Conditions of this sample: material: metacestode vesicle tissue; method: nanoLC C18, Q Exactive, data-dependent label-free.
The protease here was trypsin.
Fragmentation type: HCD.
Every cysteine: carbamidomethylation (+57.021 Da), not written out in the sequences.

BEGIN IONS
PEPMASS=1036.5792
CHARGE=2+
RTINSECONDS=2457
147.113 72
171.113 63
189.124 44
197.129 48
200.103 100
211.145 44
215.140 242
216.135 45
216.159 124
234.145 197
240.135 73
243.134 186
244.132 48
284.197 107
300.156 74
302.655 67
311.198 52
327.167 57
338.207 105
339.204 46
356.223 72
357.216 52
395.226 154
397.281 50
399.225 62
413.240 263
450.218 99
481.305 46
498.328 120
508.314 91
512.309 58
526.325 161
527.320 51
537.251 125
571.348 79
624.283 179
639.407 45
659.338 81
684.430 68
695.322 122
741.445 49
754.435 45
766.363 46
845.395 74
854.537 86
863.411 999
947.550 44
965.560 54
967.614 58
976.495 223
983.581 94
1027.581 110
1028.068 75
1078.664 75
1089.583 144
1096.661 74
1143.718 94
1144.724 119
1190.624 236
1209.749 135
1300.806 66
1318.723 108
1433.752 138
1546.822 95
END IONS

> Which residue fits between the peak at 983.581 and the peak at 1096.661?
That is a gap of 113.080, so it matches leucine or isoleucine (L/I) (residue mass 113.084).

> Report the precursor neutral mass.
2071.144 Da; that is (m/z − 1.00728) times 2.

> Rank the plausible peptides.
EILGLLDKTLLPAASSSESK
Est. probability: 99%

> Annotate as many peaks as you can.
147.113: y1
234.145: y2
450.218: y4
537.251: y5
624.283: y6
695.322: y7
766.363: y8
863.411: y9
976.495: y10
1089.583: y11
1190.624: y12
1318.723: y13
1433.752: y14
1546.822: y15
243.134: b2
356.223: b3
413.240: b4
526.325: b5
639.407: b6
754.435: b7
983.581: b9
1096.661: b10
1209.749: b11
216.135: y2-H2O
845.395: y9-H2O
338.207: b3-H2O
395.226: b4-H2O
508.314: b5-H2O
965.560: b9-H2O
1078.664: b10-H2O
215.140: a2
498.328: a5
1027.581: precursor-H2O²⁺
1028.068: precursor-NH3²⁺
171.113: internal-LG
211.145: internal-LP
240.135: internal-PAA
244.132: internal-DK
284.197: internal-ILG
327.167: internal-PAAS
357.216: internal-LDK
397.281: internal-ILGL
399.225: internal-GLLD